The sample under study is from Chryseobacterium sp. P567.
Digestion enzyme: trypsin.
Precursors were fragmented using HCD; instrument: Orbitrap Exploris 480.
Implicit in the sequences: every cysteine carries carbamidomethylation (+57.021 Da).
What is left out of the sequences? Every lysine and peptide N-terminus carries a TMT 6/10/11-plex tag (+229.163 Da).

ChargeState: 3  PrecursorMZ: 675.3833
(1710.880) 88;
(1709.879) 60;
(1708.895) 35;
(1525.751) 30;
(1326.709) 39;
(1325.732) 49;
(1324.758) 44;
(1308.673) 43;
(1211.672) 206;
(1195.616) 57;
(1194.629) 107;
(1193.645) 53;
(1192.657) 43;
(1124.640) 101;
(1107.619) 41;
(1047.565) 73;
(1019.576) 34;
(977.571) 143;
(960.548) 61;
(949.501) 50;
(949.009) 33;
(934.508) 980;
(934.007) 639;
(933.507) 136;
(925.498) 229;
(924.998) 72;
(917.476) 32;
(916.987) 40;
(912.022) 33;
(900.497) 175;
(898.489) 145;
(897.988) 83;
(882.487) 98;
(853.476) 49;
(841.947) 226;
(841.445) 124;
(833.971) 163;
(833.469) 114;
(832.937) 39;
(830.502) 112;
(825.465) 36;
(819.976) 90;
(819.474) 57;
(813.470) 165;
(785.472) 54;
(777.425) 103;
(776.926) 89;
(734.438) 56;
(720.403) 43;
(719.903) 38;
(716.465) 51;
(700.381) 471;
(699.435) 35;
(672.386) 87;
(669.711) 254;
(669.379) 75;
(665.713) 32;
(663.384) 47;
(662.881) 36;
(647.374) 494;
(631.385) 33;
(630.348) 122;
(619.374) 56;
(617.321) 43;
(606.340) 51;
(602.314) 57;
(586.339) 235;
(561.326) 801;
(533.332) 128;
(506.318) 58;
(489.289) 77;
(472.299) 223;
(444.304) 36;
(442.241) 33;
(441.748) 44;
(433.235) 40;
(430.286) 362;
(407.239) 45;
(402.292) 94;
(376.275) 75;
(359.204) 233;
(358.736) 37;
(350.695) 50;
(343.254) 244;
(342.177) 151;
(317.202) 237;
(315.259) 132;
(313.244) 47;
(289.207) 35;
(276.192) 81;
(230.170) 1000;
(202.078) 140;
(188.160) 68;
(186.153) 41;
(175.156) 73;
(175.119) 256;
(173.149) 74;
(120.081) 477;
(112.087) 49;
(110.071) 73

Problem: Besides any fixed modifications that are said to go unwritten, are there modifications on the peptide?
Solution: The answer is no.

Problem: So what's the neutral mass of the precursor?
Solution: With 1.00728 as the proton mass, (m/z − 1.00728) × 3 = 2023.128 Da.

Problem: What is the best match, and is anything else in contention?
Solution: {"LENNLSFFNKPSR": "99%"}

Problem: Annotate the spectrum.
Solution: 112.087 (imm. R-NH3), 120.081 (imm. F), 175.119 (y1), 230.170 (intact tag), 315.259 (a1), 342.177 (y3-NH3), 343.254 (b1), 358.736 (y4²⁺), 359.204 (y3), 407.239 (y5-NH3²⁺), 444.304 (a2), 472.299 (b2), 489.289 (y6²⁺), 586.339 (b3), 606.340 (y8²⁺), 619.374 (FNK internal), 662.881 (y9²⁺), 663.384 (y9²⁺ isotope), 669.379 (precursor-H2O³⁺), 669.711 (precursor-NH3³⁺), 672.386 (a4), 699.435 (y4-NH3), 700.381 (b4), 716.465 (y4), 719.903 (y10²⁺), 720.403 (y10²⁺ isotope), 776.926 (y11²⁺), 777.425 (y11²⁺ isotope), 785.472 (a5), 813.470 (b5), 830.502 (y5), 832.937 (y12-NH3²⁺), 833.469 (b10²⁺), 833.971 (b10²⁺ isotope), 841.445 (y12²⁺), 841.947 (y12²⁺ isotope), 882.487 (b6-H2O), 900.497 (b6), 960.548 (y6-NH3), 977.571 (y6), 1019.576 (a7), 1047.565 (b7), 1107.619 (y7-NH3), 1124.640 (y7), 1194.629 (b8), 1211.672 (y8), 1308.673 (b9), 1324.758 (y9)

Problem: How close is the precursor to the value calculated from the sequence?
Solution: Calculated m/z: 675.3825; error: +1.2 ppm.

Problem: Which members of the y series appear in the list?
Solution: y1, y3, y4, y5, y6, y7, y8, y9, y10, y11 and y12.

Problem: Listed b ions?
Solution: b1, b2, b3, b4, b5, b6, b7, b8, b9 and b10.

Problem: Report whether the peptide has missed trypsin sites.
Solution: None.